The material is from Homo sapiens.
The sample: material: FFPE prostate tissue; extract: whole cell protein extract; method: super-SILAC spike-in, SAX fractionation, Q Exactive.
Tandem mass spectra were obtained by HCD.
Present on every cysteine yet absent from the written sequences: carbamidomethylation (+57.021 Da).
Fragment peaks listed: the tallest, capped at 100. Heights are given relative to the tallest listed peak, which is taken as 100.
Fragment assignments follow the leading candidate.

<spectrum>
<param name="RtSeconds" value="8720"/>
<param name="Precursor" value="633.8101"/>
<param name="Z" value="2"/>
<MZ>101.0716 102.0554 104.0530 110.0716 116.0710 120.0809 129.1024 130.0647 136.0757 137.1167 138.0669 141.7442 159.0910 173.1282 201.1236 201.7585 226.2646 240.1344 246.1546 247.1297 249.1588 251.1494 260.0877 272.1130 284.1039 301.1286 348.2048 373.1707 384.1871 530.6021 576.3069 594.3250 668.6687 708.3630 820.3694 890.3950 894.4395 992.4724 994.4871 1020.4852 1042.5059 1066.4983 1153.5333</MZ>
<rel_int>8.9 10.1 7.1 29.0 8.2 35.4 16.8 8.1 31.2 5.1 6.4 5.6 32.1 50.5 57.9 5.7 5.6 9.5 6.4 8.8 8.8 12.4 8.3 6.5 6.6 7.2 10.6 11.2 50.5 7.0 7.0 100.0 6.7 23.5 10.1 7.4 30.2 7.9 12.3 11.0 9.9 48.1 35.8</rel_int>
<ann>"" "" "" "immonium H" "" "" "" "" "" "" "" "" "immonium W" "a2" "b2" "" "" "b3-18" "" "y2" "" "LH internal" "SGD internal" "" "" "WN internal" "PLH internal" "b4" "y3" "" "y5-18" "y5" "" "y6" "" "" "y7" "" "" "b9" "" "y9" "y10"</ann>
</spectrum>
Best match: LSGDWNPLHID
Probability correct: 0.99
PTMs: none
Chemical formula: C57H83N15O18
Theoretical neutral mass: 1265.6041 Da
Precursor error: +1.3 ppm
Bond coverage: 7 of 10
Protein: Peroxisomal multifunctional enzyme type 2 (HSD17B4, P51659)
Measured neutral mass: 1265.606 Da